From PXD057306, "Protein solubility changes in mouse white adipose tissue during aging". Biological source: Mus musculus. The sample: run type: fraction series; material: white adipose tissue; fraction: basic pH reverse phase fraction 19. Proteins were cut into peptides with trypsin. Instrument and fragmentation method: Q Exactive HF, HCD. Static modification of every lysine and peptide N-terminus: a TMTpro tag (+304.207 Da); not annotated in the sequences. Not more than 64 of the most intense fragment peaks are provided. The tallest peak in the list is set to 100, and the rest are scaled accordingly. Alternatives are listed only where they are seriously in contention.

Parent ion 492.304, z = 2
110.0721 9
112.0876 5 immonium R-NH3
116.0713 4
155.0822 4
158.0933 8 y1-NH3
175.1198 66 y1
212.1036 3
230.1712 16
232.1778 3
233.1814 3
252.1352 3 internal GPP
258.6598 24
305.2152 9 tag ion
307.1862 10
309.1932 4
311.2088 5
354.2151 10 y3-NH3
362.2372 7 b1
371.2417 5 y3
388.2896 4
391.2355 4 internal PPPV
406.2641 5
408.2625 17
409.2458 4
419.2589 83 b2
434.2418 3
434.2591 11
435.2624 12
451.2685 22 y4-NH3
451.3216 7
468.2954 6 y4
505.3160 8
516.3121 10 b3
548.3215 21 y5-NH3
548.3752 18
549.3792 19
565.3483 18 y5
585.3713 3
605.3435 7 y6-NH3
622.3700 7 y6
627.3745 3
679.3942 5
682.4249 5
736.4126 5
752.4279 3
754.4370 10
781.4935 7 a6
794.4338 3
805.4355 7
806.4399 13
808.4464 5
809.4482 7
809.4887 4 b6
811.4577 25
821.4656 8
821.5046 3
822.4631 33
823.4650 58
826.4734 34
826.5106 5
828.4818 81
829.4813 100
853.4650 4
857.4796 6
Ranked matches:
* GGPPPVR (0.98)
Mods: only the fixed ones | Molecular formula: C38[13C]7H75N11[15N]2O11 | Intensity explained: 33% | Bond coverage: 5 of 6 | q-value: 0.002